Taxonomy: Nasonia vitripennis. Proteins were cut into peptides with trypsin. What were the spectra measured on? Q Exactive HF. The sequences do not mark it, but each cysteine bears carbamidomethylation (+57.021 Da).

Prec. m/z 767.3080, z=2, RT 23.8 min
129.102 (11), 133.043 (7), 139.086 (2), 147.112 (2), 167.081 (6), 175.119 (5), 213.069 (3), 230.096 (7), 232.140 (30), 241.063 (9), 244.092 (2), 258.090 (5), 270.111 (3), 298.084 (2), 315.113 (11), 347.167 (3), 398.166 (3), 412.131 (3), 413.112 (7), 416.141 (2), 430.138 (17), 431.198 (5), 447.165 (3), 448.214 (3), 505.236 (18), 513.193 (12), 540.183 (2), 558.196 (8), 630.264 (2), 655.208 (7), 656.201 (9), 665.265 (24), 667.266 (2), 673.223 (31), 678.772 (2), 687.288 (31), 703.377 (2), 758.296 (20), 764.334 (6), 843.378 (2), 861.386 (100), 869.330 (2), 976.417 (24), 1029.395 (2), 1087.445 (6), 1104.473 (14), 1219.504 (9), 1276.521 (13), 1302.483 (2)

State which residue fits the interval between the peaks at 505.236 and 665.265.
The separation is 160.029, consistent with cysteine (C) with carbamidomethylation at residue mass 160.031.

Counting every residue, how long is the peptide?
It has 14 residues.

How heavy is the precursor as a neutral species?
1532.601 Da. Working: subtract the proton mass 1.00728 from the m/z, then multiply by 2.

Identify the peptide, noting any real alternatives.
CPGDQDPVCGTDGR (high, 99%)

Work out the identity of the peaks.
861.386 y8, 687.288 y13^2+, 673.223 b6, 232.140 y2, 665.265 y6, 976.417 y9, 758.296 prec-18^2+, 505.236 y5, 430.138 b4, 1104.473 y10, 1276.521 y12, 513.193 internal-PGDQD, 315.113 b3, 1219.504 y11, 656.201 b6-17, 558.196 b5, 230.096 a2, 133.043 a1, 655.208 b6-18, 1087.445 y10-17, 764.334 y7, 258.090 b2, 431.198 y8^2+, 175.119 y1, 270.111 internal-PGD, 448.214 y4, 398.166 internal-PGDQ, 412.131 b4-18, 347.167 y3, 244.092 internal-DQ, 540.183 b5-18, 843.378 y8-18, 416.141 internal-GDQD, 678.772 y13-17^2+

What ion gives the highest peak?
m/z 861.386 = y8; the last 8 residues (PVCGTDGR), charge 1+.